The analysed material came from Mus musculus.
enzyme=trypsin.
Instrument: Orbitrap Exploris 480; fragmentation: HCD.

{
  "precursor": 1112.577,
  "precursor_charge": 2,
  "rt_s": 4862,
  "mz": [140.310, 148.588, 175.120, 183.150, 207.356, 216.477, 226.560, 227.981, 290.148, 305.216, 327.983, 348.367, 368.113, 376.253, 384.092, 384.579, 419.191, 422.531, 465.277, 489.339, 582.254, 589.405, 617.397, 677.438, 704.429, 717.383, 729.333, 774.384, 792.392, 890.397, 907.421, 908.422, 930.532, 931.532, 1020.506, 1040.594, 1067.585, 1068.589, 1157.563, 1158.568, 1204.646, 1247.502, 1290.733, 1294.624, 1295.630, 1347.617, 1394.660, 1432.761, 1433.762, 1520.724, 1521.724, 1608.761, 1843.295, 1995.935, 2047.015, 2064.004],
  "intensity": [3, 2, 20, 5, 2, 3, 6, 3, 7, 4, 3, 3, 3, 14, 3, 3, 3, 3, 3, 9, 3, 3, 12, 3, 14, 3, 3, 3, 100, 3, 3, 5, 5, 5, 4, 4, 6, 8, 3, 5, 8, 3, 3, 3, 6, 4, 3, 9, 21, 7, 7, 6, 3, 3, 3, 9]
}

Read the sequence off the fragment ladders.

The neutral mass of the precursor (m/z 1112.577, 2+) is 2223.139 Da.

y series, reading in from the C-terminus, initial value water plus a proton (19.018):
y1 175.120: +156.102 = R
y2 290.148: +115.028 = D
y3 419.191: +129.043 = E
y4 582.254: +163.063 = Y
y6 792.392: +210.138 = a gap that fits L/I + P (order open)
y7 907.421: +115.029 = D
y8 1020.506: +113.085 = L/I
y9 1157.563: +137.057 = H
y10 1294.624: +137.061 = H
y12 1520.724: +226.100 = a gap that fits E + P (order open)
Taking the last y ion from MH+ leaves 703.42 = residues left unassigned

b-ion ladder, read starting at the N-terminus, from a single proton (1.007):
b1 376.253: +375.246 = A with the terminal +304.21
b2 489.339: +113.086 = L/I
b3 617.397: +128.058 = Q
b4 704.429: +87.032 = S
b6 930.532: +226.103 = a gap that fits E + P (order open)
b7 1067.585: +137.053 = H
b8 1204.646: +137.061 = H
b10 1432.761: +228.115 = a gap that fits D + L/I, or E + V (order open)

What the steps support is (+304.21)-ALQS[226.103]HHLD[210.138]YEDR; they leave the rest open. L is written for L/I.

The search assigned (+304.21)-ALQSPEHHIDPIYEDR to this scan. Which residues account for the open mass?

PE accounts for the 226.103 gap (calc. 226.095).
PI accounts for the 210.138 gap (calc. 210.137).
Calculated mass 2223.124 Da; observed 2223.139 Da.

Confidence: very high, 99%
Matched peaks:
175.120	y1
290.148	y2
305.216	intact tag
376.253	b1
419.191	y3
489.339	b2
582.254	y4
589.405	a3
617.397	b3
704.429	b4
729.333	PEHHID internal
774.384	y6-H2O
792.392	y6
890.397	y7-NH3
907.421	y7
930.532	b6
931.532	b6 13C
1020.506	y8
1067.585	b7
1068.589	b7 13C
1157.563	y9
1204.646	b8
1294.624	y10
1432.761	b10
1520.724	y12
1521.724	y12 13C